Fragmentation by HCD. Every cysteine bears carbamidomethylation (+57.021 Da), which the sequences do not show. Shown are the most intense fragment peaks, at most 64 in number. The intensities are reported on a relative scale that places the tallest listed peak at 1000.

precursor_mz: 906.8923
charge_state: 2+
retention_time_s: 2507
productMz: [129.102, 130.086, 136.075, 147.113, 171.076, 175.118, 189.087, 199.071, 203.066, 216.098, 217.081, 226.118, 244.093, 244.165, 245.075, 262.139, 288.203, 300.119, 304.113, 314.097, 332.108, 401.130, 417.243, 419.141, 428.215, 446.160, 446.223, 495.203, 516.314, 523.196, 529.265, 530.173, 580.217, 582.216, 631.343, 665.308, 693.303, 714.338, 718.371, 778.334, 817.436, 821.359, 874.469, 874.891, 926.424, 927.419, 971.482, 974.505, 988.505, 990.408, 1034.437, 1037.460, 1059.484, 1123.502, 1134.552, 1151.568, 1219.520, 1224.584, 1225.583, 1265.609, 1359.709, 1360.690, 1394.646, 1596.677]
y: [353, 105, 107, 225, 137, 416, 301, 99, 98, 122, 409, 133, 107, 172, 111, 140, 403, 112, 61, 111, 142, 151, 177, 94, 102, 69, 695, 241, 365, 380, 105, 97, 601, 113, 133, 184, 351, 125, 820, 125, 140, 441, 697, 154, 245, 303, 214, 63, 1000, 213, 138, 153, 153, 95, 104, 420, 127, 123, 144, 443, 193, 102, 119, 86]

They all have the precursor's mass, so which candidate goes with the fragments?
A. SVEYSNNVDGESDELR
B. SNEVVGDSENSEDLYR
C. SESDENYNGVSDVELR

Answer: C
Looking at matched b and y ions, we get 3 for A, 2 for B and 15 for C.

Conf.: 99%
Fragment assignments:
- 136.075: imm Y
- 175.118: y1
- 189.087: a2
- 199.071: b2-18
- 203.066: SD internal
- 216.098: EN-28 internal
- 217.081: b2
- 244.093: EN internal
- 245.075: DE internal
- 288.203: y2
- 304.113: b3
- 314.097: ESD-18 internal
- 332.108: ESD internal
- 401.130: b4-18
- 417.243: y3
- 419.141: b4
- 516.314: y4
- 530.173: b5-18
- 631.343: y5
- 718.371: y6
- 817.436: y7
- 874.469: y8
- 971.482: y9-17
- 988.505: y9
- 1134.552: y10-17
- 1151.568: y10
- 1265.609: y11
- 1394.646: y12